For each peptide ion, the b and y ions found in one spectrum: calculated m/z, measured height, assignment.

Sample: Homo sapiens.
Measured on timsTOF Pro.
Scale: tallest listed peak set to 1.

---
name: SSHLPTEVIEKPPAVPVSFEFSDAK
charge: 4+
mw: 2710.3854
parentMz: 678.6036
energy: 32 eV
peakList:
  - [312.130, 0.62, "b3"]
  - [376.682, 0.26, "b7 2+"]
  - [420.209, 0.31, "y4"]
  - [422.198, 1.00, "y7 2+"]
  - [425.214, 0.48, "b4"]
  - [426.217, 0.39, "b8 2+"]
  - [522.267, 0.36, "b5"]
  - [563.774, 0.53, "y10 2+"]
  - [567.277, 0.30, "y5"]
  - [623.315, 0.29, "b6"]
  - [659.854, 0.37, "b12 2+"]
  - [696.320, 0.04, "y6"]
  - [743.899, 0.32, "b14 2+"]
  - [745.880, 0.44, "y14 2+"]
  - [752.357, 0.25, "b7"]
  - [793.433, 0.60, "b15 2+"]
  - [843.388, 0.22, "y7"]
  - [851.426, 0.15, "b8"]
  - [891.493, 0.31, "b17 2+"]
  - [930.420, 0.21, "y8"]
  - [964.510, 0.03, "b9"]
  - [1029.489, 0.19, "y9"]
  - [1093.552, 0.33, "b10"]
  - [1126.542, 0.27, "y10"]
  - [1221.647, 0.23, "b11"]

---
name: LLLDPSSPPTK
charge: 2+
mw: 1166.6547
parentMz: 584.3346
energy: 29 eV
peakList:
  - [227.175, 0.39, "b2"]
  - [340.259, 0.25, "b3"]
  - [345.213, 0.15, "y3"]
  - [442.266, 0.26, "y4"]
  - [455.286, 0.16, "b4"]
  - [529.298, 0.24, "y5"]
  - [616.330, 0.10, "y6"]
  - [713.383, 1.00, "y7"]
  - [726.403, 0.07, "b7"]
  - [828.410, 0.33, "y8"]
  - [920.509, 0.19, "b9"]
  - [941.494, 0.64, "y9"]
  - [1054.578, 0.11, "y10"]

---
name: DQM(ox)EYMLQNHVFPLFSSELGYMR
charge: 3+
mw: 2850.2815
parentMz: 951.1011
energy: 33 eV
peakList:
  - [391.128, 0.71, "b3"]
  - [469.223, 0.52, "y3"]
  - [520.171, 0.53, "b4"]
  - [639.328, 0.33, "y5"]
  - [650.324, 0.55, "y11 2+"]
  - [653.763, 1.00, "b10 2+"]
  - [683.234, 0.27, "b5"]
  - [723.858, 0.60, "y12 2+"]
  - [776.832, 0.15, "b12 2+"]
  - [855.403, 0.72, "y7"]
  - [881.900, 0.50, "b14 2+"]
  - [942.435, 0.54, "y8"]
  - [1019.514, 0.76, "y17 2+"]
  - [1163.530, 0.25, "b19 2+"]
  - [1299.640, 0.48, "y11"]